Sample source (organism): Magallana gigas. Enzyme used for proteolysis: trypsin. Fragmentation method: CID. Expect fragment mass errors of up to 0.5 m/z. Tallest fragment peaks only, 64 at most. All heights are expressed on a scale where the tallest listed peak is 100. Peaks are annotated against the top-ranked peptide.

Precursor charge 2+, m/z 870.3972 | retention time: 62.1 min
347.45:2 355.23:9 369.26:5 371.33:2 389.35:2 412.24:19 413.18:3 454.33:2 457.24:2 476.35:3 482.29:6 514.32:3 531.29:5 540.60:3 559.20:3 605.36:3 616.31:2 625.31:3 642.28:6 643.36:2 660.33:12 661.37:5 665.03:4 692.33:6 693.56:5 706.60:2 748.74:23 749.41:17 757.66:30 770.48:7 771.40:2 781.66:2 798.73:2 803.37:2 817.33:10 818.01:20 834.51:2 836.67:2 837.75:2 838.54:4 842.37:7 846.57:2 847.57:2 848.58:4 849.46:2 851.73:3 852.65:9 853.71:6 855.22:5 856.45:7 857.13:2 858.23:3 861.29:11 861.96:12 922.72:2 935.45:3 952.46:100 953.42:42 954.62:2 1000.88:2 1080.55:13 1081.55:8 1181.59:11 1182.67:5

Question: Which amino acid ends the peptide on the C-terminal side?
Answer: Arginine, symbol R.

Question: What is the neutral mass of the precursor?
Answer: 1738.780 Da, i.e. (m/z − 1.00728) × 2.

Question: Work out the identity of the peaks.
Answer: 476.35 -> y4, 605.36 -> y5 +E, 692.33 -> y6 +S, 952.46 -> y8 +PY, 1080.55 -> y9 +K, 1181.59 -> y10 +T, 757.66 -> y13++ +QGF, 355.23 -> b3 +[Gln->pyro-Glu]-QDQ, 412.24 -> b4 +G, 559.20 -> b5 +F, 660.33 -> b6 +T, 935.45 -> y8-NH3, 642.28 -> b6-H2O, 531.29 -> a5, 861.29 -> precursor-H2O++, 413.18 -> b4 iso1, 661.37 -> b6 iso1, 953.42 -> y8 iso1, 1081.55 -> y9 iso1, 1182.67 -> y10 iso1

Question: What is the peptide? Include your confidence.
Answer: [Gln->pyro-Glu]-QDQGFTKPYSEETAR (99%)

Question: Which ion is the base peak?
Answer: The peak at m/z 952.46 comes from y8, that is, the last 8 residues (PYSEETAR), charge 1+.

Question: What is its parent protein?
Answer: AFG3-like protein 2 (CGI_10019392, K1PNC7), residues 696 to 710 (other genes whose proteins hold it: 3).